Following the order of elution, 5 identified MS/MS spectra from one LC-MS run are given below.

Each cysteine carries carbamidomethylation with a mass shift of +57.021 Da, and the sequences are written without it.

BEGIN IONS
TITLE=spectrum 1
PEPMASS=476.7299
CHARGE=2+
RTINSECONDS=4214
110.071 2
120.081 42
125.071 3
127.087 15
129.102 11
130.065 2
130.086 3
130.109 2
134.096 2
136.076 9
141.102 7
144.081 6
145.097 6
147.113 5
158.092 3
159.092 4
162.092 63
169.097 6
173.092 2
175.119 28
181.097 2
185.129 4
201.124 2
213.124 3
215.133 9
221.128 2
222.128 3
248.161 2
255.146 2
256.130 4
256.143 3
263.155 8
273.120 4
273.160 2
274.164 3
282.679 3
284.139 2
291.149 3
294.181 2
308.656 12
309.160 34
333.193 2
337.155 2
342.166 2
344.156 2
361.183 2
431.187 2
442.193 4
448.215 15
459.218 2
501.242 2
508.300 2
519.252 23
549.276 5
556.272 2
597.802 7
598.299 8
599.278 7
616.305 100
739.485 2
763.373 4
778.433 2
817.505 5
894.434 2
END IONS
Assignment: (+42.01)-FFPASADR
Reliability: near certain
Other candidates: nothing close
Fragment annotation: imm(F) = 120.08, int. PA-CO = 141.10, y1-NH3 = 158.09, a1 = 162.09, int. PA = 169.10, y1 = 175.12, int. PAS = 256.13, y2-NH3 = 273.12, y6²⁺ = 308.66, a2 = 309.16, b2 = 337.16, y3-NH3 = 344.16, y3 = 361.18, y4-NH3 = 431.19, int. PASAD = 442.19, y4 = 448.22, y5-H2O = 501.24, y5 = 519.25, y6-H2O = 598.30, y6-NH3 = 599.28, y6 = 616.31, y7 = 763.37

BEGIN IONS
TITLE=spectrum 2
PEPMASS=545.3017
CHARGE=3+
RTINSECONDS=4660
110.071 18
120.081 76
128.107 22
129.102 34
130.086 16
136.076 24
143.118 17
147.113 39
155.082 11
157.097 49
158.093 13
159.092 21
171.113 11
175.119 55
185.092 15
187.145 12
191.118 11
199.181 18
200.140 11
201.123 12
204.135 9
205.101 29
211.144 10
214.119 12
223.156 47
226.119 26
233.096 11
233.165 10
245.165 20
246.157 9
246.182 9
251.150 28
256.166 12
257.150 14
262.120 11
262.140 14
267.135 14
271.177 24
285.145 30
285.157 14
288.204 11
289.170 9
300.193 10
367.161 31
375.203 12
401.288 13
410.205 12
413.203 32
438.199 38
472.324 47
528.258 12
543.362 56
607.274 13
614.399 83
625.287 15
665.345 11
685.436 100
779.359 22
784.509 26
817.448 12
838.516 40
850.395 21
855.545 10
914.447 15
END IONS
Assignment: (+42.01)-LEQPDPGAVAAAAILR
Reliability: near certain
Other candidates: nothing close
Fragment annotation: a1 = 128.11, int. AV-CO = 143.12, int. PG = 155.08, y1-NH3 = 158.09, int. AV = 171.11, y1 = 175.12, int. AAA = 214.12, int. QP = 226.12, int. AAI = 256.17, a2 = 257.15, b2-H2O = 267.14, y2-NH3 = 271.18, b2 = 285.15, int. AAAA = 285.16, y2 = 288.20, int. PDPG = 367.16, y3 = 401.29, b3 = 413.20, int. QPDP = 438.20, y4 = 472.32, y5 = 543.36, b5-H2O = 607.27, y6 = 614.40, b5 = 625.29, y7 = 685.44, b7 = 779.36, y8 = 784.51, precursor²⁺ = 817.45, y9-NH3 = 838.52, b8 = 850.40, y9 = 855.55

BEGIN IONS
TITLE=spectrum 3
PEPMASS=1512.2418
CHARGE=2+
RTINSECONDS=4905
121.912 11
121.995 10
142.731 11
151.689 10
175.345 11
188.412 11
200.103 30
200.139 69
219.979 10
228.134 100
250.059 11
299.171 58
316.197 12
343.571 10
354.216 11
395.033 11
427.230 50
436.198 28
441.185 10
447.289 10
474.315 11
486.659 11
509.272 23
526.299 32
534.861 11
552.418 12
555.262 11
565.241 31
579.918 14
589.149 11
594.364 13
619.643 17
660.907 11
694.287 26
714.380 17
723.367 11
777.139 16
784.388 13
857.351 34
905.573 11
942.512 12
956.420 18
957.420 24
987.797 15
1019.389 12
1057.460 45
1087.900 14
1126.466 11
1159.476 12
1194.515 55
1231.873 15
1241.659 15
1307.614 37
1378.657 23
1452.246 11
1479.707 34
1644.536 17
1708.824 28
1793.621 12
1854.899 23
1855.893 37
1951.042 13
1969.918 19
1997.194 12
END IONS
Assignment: NLAQVSTNLLDFEVTALHTVYEETCR
Reliability: near certain
Other candidates: nothing close
Fragment annotation: int. AQ = 200.10, a2 = 200.14, b2 = 228.13, b3 = 299.17, b4 = 427.23, y3 = 436.20, b5-NH3 = 509.27, b5 = 526.30, y4 = 565.24, y5 = 694.29, b7 = 714.38, y6 = 857.35, y7 = 956.42, y8 = 1057.46, y9 = 1194.52, y10 = 1307.61, y11 = 1378.66, y12 = 1479.71, y15 = 1854.90, y15 13C = 1855.89, y16 = 1969.92

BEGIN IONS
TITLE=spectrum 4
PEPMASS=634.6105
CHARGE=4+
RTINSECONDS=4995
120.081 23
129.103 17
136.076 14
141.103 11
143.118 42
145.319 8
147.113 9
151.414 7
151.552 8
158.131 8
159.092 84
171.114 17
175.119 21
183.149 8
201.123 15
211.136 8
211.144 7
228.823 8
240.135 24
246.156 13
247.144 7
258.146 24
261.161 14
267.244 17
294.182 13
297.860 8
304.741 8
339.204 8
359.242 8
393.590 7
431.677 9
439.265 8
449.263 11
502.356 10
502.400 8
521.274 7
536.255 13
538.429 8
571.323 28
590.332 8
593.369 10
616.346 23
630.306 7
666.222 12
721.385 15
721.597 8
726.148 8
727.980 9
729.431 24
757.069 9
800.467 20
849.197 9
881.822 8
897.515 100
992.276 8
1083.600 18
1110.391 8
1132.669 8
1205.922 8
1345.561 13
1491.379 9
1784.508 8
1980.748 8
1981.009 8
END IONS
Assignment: AVSVPLTLAETVASLWPALQELAR
Reliability: very likely
Other candidates: nothing close
Fragment annotation: a2 = 143.12, imm(W) = 159.09, b2 = 171.11, y1 = 175.12, int. PL-CO = 183.15, int. TV = 201.12, int. PL = 211.14, b3-H2O = 240.14, y2 = 246.16, b3 = 258.15, b4-H2O = 339.20, y3 = 359.24, y8²⁺ = 449.26, y10-NH3²⁺ = 590.33, y5 = 616.35, y6 = 729.43, y7 = 800.47, y8 = 897.52, y9 = 1083.60

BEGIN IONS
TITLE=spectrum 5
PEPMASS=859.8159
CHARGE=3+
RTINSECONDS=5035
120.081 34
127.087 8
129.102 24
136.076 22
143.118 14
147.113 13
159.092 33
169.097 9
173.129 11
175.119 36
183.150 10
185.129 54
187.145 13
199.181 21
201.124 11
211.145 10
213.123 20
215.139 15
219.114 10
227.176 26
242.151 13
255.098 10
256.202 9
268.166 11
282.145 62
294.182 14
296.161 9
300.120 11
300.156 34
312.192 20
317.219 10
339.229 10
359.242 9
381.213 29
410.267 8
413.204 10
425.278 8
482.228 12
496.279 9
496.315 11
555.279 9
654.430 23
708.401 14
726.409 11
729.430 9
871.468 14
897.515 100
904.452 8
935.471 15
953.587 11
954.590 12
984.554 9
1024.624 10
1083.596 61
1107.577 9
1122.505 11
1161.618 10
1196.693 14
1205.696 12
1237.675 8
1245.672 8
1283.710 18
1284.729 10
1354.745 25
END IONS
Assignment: (+42.01)-AVSVPLTLAETVASLWPALQELAR
Reliability: very likely
Other candidates: nothing close
Fragment annotation: imm(W) = 159.09, int. PA = 169.10, int. TV-CO = 173.13, y1 = 175.12, int. PL-CO = 183.15, a2 = 185.13, int. LT-CO = 187.15, int. TV = 201.12, int. PL = 211.15, b2 = 213.12, int. LT = 215.14, int. LQ = 242.15, b3-H2O = 282.15, int. PLT-H2O = 294.18, b3 = 300.16, int. PLT = 312.19, y3 = 359.24, b4-H2O = 381.21, int. PLTL = 425.28, b5 = 496.28, int. PLTLA = 496.32, y6 = 729.43, y8 = 897.52, y9 = 1083.60, y10 = 1196.69, y11 = 1283.71, y12 = 1354.75

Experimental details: Sample species: Homo sapiens. Experimental condition: clinical group: histologically normal; time: adult; material: liver; extract: SDS-PAGE gel protein fractionation; method: gel fractionation, LTQ Orbitrap Elite; fraction: 10. Cleaved with trypsin. Fragmented by HCD.